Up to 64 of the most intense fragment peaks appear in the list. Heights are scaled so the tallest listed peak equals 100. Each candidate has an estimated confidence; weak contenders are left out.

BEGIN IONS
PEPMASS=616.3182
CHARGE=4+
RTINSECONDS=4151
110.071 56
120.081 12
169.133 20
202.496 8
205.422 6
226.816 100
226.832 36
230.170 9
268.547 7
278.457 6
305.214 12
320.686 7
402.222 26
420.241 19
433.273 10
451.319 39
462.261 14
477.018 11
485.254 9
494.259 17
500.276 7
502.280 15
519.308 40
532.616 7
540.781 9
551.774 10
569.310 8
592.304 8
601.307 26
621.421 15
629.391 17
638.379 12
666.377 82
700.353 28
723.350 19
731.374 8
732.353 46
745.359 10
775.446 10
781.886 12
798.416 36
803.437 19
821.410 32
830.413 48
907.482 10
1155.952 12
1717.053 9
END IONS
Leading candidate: [TMTpro]-DVFHPVFDVDQQGRPVM[Oxidation]R
Probability: 0.99
Modified residues: a TMTpro tag on the N-terminus and oxidation on M17
Calculated monoisotopic mass: 2461.2497 Da
Mass error: -2.4 ppm
Bonds covered: 9 of 17
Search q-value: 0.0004
Precursor neutral mass: 2461.244 Da
Order taken from the database: F7-D8, Q11-R18
Marked peaks:
* 494.259 = y8++
* 551.774 = y9++
* 601.307 = y10++
* 732.353 = y12++
* 781.886 = y13++
* 830.413 = y14++
* 420.241 = b1+
* 519.308 = b2+
* 666.377 = b3+
* 803.437 = b4+
* 402.222 = b4++
* 500.276 = b6++
* 462.261 = y8-CH4SO++
* 569.310 = y10-CH4SO++
* 592.304 = y10-H2O++
* 700.353 = y12-CH4SO++
* 723.350 = y12-H2O++
* 798.416 = y14-CH4SO++
* 821.410 = y14-H2O++
* 638.379 = a3+
* 775.446 = a4+
* 110.071 = Imm-H
* 120.081 = Imm-F
* 305.214 = whole tag

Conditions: Protein digestion was performed with trypsin. Acquired on Orbitrap Fusion Lumos.